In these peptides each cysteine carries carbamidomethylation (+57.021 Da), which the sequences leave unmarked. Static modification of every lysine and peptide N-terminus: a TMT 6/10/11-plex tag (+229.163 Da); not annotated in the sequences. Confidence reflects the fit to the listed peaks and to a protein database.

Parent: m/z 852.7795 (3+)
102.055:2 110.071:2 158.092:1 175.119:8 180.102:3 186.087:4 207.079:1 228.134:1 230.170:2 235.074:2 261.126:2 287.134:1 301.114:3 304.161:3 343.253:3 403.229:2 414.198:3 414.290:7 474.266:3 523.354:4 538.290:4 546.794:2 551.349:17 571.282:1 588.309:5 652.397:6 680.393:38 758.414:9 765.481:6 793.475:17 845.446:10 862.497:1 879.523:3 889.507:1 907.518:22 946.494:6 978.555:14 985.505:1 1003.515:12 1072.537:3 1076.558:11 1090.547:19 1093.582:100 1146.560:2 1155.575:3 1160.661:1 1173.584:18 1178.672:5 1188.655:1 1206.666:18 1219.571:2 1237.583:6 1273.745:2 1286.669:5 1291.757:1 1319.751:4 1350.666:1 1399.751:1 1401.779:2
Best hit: LAHEINADLIM(ox)SGTSGLNAVER, probability 99%
Modifications: oxidation on M11; Precursor mass error: -1.9 ppm; Intensity explained: 96%; Bond coverage: 20 of 21; From protein: Putative universal stress protein SAV1710 (SAV1710, Q99TF3); Location: 100-121
Peaks accounted for: immonium E 102.06 | immonium H 110.07 | y_1-NH3 158.09 | y_1 175.12 | NA internal 186.09 | M(ox)S-CO internal 207.08 | IN internal 228.13 | cleaved tag 230.17 | M(ox)S internal 235.07 | IM(ox) internal 261.13 | y_2-NH3 287.13 | NAD internal 301.11 | y_2 304.16 | b_1 343.25 | y_3 403.23 | INAD internal 414.20 | b_2 414.29 | y_4 474.27 | a_3 523.35 | b_8-H2O++ 538.29 | b_3 551.35 | y_5-NH3 571.28 | y_5 588.31 | a_4 652.40 | b_4 680.39 | y_7 758.41 | a_5 765.48 | b_5 793.48 | y_8 845.45 | a_6 879.52 | b_6-H2O 889.51 | b_6 907.52 | y_9 946.49 | b_7 978.56 | y_10-H2O 985.51 | y_10 1003.52 | y_11-H2O 1072.54 | b_8-NH3 1076.56 | y_11 1090.55 | b_8 1093.58 | y_12-CH4SO 1173.58 | a_9 1178.67 | b_9-H2O 1188.66 | b_9 1206.67 | y_12-H2O 1219.57 | y_12 1237.58 | y_13-CH4SO 1286.67 | a_10 1291.76 | b_10 1319.75 | y_13 1350.67 | y_14-CH4SO 1399.75

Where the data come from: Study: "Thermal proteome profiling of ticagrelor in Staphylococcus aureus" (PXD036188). Sample from Staphylococcus aureus. Experimental condition: tmt mix: ticagrelor doses and temperatures (2D thermal proteome profiling). Peptides were produced with trypsin as the protease. Acquired on Q Exactive.